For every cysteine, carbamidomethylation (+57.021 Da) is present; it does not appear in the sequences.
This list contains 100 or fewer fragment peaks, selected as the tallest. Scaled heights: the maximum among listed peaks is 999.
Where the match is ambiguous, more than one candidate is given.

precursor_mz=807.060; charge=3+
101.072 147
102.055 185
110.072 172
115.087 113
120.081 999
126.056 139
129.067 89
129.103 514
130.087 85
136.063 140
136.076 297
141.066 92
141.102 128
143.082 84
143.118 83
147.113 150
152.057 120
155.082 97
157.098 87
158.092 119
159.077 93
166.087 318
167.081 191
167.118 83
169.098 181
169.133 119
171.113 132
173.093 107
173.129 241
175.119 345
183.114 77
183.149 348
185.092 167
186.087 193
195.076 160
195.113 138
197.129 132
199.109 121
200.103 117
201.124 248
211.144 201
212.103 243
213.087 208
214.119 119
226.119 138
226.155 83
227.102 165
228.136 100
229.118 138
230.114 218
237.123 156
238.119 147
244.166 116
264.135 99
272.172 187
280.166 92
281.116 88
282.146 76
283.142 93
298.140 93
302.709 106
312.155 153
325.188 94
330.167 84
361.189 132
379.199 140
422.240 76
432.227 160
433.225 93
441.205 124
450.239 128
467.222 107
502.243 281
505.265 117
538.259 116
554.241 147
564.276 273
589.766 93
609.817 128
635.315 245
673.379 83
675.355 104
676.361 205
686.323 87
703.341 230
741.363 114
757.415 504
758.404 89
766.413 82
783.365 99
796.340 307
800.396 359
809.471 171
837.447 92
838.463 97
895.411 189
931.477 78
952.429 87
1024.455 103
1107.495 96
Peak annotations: y_1+ = 166.087, y_2+ = 237.123, y_7+ = 703.341, y_8+ = 800.396, b_3+ = 433.225, b_6+ = 796.340, b_7+ = 895.411, b_8+ = 1024.455, y_7-NH3+ = 686.323, y_8-NH3+ = 783.365, b_4-H3PO4+ = 502.243, b_9-H2O+ = 1107.495, b_10-H2O++ = 589.766, internal PPS-H2O = 264.135, internal PPS = 282.146, internal VET-H2O = 312.155, internal NPL = 325.188, internal VET = 330.167, internal PPPS = 379.199, internal NPLP = 422.240, internal PPPSA = 450.239, internal PPPSAN = 564.276, immonium E = 102.055, immonium F = 120.081
Peptide: RFES[+79.9663]PVVETAVNPLPPPSANAF
Confidence: 90%
Modifications: phosphorylation on S4
Elemental formula: C107H164N27O35P
Calculated mass: 2418.1621 Da
Matched intensity: 29%
Bonds covered: 8 of 21
Protein's organism: Neurospora crassa
Neutral mass: 2418.158 Da
Cleavage: one end was not made by the enzyme

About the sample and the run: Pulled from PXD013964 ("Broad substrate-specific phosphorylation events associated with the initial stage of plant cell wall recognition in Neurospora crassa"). The sample under study is from Neurospora crassa. Enzyme: trypsin. Run on Q Exactive.